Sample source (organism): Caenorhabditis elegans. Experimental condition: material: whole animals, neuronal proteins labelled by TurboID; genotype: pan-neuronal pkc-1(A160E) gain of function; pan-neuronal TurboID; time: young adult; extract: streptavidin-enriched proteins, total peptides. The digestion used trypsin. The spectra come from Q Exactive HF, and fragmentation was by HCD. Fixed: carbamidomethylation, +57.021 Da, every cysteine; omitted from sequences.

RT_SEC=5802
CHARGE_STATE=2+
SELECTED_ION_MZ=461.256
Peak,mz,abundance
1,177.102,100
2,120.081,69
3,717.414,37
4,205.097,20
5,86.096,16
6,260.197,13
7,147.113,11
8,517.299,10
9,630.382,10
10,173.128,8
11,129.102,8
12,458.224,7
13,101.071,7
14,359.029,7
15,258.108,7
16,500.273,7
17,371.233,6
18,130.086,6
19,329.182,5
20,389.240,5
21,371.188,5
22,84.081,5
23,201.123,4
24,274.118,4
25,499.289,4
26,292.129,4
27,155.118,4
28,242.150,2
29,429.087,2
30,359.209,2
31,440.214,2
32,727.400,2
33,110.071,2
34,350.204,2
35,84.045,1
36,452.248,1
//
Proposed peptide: GFSLQELK
P(correct): 0.99
Calculated monoisotopic mass: 920.4967 Da; Intensity explained: 94%; Measured neutral mass: 920.497 Da
Matched peaks: 84.05 Imm-E-H2O, 84.08 Imm-K-NH3, 86.10 Imm-L/I, 101.07 Imm-Q, 120.08 Imm-F, 129.10 y1-H2O, 130.09 y1-NH3, 147.11 y1, 173.13 int(SL-CO), 177.10 a2, 201.12 int(SL), 205.10 b2, 242.15 int(LQ), 258.11 int(QE), 260.20 y2, 274.12 b3-H2O, 292.13 b3, 329.18 int(SLQ), 350.20 y6-H2O++, 359.21 y6++, 371.23 y3-H2O, 389.24 y3, 452.25 p-H2O++, 458.22 int(SLQE), 499.29 y4-H2O, 500.27 y4-NH3, 517.30 y4, 630.38 y5, 717.41 y6